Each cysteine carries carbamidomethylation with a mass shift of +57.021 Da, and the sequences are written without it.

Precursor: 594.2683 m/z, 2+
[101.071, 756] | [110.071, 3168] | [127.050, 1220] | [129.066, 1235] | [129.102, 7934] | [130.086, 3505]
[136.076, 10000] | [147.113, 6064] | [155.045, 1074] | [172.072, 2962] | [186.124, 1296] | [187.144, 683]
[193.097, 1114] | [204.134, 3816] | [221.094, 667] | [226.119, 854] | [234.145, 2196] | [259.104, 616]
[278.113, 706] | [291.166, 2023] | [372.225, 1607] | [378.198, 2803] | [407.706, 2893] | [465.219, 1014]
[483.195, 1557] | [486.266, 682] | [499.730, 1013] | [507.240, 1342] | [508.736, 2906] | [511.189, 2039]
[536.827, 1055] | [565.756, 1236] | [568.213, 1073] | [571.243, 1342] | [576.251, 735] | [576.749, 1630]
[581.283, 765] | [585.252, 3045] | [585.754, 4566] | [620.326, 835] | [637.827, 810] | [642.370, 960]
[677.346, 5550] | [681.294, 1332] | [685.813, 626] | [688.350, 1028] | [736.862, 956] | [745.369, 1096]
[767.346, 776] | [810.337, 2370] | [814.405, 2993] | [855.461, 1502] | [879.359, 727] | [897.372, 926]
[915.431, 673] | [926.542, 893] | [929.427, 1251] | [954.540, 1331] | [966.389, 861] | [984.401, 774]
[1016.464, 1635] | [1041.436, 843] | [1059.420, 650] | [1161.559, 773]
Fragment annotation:
- imm(H), 110.071
- y(1)-H2O, 129.102
- y(1)-NH3, 130.086
- y(1), 147.113
- b(2)-NH3, 155.045
- b(2), 172.072
- y(2)-H2O, 186.124
- y(2), 204.134
- b(3), 259.104
- y(3), 291.166
- y(4), 378.198
- y(8)²⁺, 407.706
- y(9)²⁺, 465.219
- a(5), 483.195
- y(10)-H2O²⁺, 499.730
- y(5), 507.240
- y(10)²⁺, 508.736
- b(5), 511.189
- y(11)²⁺, 565.756
- b(6), 568.213
- prec-NH3²⁺, 585.754
- y(6), 620.326
- y(7), 677.346
- b(7), 681.294
- b(8), 810.337
- y(8), 814.405
- b(9)-H2O, 879.359
- b(9), 897.372
- y(9), 929.427
- b(10)-H2O, 966.389
- b(10), 984.401
- y(10), 1016.464
Proposed peptide: GNSDHGLESSGK, probability 0.99
Precursor error: +0.5 ppm
Cleavages seen: 11 of 11
Observed mass: 1186.522 Da
Peptide ends: one end was not made by the enzyme

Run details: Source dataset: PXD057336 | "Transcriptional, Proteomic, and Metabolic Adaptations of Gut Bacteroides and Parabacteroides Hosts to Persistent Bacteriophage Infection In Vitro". Digestion of the proteins employed trypsin. Measured on Orbitrap Exploris 480 (HCD).